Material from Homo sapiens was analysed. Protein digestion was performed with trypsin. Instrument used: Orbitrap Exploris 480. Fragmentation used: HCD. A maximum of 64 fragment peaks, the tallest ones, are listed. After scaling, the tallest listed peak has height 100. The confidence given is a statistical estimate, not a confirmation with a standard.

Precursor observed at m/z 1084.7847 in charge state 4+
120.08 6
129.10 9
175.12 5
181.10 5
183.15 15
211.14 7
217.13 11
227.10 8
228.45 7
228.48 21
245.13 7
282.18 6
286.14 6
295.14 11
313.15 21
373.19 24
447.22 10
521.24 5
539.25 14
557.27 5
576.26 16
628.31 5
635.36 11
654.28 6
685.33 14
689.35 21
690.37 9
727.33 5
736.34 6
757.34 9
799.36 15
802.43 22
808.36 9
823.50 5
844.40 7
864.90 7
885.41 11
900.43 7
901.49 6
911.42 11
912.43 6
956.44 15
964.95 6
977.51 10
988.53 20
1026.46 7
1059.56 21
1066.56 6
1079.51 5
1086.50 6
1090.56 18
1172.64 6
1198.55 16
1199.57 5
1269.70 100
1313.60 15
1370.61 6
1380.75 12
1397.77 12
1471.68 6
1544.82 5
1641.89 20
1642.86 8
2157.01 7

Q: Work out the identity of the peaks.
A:
- Imm-F, 120.08
- y1-H2O, 129.10
- internal PI-CO, 183.15
- internal PI, 211.14
- internal PF-CO, 217.13
- internal PE, 227.10
- internal PF, 245.13
- internal PIA, 282.18
- internal LDG, 286.14
- internal PTN-H2O, 295.14
- internal PTN, 313.15
- internal PFQ, 373.19
- y4, 447.22
- internal PEPTN, 539.25
- internal PTNPF, 557.27
- y5, 576.26
- b5, 628.31
- y12^2, 635.36
- internal PTNPFQ, 685.33
- y6, 689.35
- y13-H2O^2, 690.37
- b13-H2O^2, 727.33
- b13^2, 736.34
- b6, 757.34
- b15-H2O^2, 799.36
- y7, 802.43
- b15^2, 808.36
- b16^2, 864.90
- b7, 885.41
- b17^2, 900.43
- y8, 901.49
- b8, 956.44
- b18^2, 964.95
- y18^2, 977.51
- y9, 988.53
- y10, 1059.56
- y20^2, 1090.56
- y11, 1172.64
- b10, 1198.55
- y12, 1269.70
- b11, 1313.60
- b12, 1370.61
- y13-NH3, 1380.75
- y13, 1397.77
- b13, 1471.68
- y14, 1544.82
- y15, 1641.89
- b20, 2157.01

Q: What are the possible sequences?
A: KQNEQEQAELDGTSGLAELDPEPTNPFQPIASVIIENEGK
Confidence: 0.99